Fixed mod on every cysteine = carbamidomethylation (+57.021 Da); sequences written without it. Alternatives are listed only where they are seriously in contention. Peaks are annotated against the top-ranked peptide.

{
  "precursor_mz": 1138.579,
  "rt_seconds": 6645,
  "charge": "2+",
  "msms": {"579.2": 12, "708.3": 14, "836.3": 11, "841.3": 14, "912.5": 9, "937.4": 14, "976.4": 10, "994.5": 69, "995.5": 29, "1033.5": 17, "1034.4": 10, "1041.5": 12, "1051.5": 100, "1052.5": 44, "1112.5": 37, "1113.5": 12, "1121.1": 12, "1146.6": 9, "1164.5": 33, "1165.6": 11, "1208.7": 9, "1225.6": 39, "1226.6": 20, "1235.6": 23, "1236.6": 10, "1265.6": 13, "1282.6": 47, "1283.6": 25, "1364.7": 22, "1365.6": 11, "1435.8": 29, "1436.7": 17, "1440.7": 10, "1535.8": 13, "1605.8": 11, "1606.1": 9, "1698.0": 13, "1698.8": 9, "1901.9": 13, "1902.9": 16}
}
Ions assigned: 1051.5 -> y10, 994.5 -> y9, 1282.6 -> b14, 1052.5 -> y10 isotope, 1225.6 -> b13, 1112.5 -> b12, 1164.5 -> y11, 995.5 -> y9 isotope, 1435.8 -> y14, 1283.6 -> b14 isotope, 1235.6 -> y12, 1364.7 -> y13, 1226.6 -> b13 isotope, 1033.5 -> y10-H2O, 1436.7 -> y14 isotope, 1902.9 -> b20 isotope, 841.3 -> b9, 708.3 -> y6, 937.4 -> y8, 1265.6 -> b14-NH3, 1901.9 -> b20, 1698.0 -> b18, 579.2 -> y5, 1041.5 -> b11, 1113.5 -> b12 isotope, 1365.6 -> y13 isotope, 1165.6 -> y11 isotope, 1605.8 -> y16, 836.3 -> y7, 1034.4 -> y10-H2O isotope, 1236.6 -> y12 isotope, 1440.7 -> b16, 976.4 -> y9-H2O, 1208.7 -> b13-NH3, 1146.6 -> y11-H2O, 1698.8 -> b18 isotope, 912.5 -> b10
Peptide: SANDIAVAVAEAIGGTQEGFVTR [high]
Modified residues: none
Theoretical neutral mass: 2275.1444 Da
Share of listed intensity explained: 96%
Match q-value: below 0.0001
Measured neutral mass: 2275.143 Da

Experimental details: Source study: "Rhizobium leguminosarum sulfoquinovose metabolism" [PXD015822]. Sample source (organism): Rhizobium cf. leguminosarum. Experimental condition: material: whole cell lysate; treatment: sulfoquinovose. The proteins were cleaved with trypsin. Which instrument and fragmentation? LTQ Orbitrap Elite and CID. Fragment m/z values are accurate only to about 0.5.